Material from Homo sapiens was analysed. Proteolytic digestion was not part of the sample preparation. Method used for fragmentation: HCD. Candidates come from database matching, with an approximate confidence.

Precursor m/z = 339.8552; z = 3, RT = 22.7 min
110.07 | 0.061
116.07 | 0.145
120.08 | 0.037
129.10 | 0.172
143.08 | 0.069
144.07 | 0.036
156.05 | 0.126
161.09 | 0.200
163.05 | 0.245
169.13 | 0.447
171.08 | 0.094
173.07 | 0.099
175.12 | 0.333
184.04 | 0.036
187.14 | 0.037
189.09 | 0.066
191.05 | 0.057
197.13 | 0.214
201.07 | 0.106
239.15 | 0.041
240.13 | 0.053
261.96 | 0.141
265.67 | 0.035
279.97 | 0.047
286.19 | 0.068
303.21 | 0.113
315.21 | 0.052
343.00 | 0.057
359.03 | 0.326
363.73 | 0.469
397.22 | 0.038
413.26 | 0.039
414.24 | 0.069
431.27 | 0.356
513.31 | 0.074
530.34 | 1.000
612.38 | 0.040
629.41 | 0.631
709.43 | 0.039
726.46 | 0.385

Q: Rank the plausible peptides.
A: TSCPVVQKR 0.99

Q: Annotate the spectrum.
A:
a2	161.09
internal SC-CO	163.05
internal PV-CO	169.13
b2-H2O	171.08
internal CP-CO	173.07
y1	175.12
b2	189.09
internal SC	191.05
internal PV	197.13
internal CP	201.07
y4(2+)	265.67
y2-NH3	286.19
y2	303.21
y5(2+)	315.21
y6(2+)	363.73
y3-H2O	413.26
y3-NH3	414.24
y3	431.27
y4-NH3	513.31
y4	530.34
y5-NH3	612.38
y5	629.41
y6-NH3	709.43
y6	726.46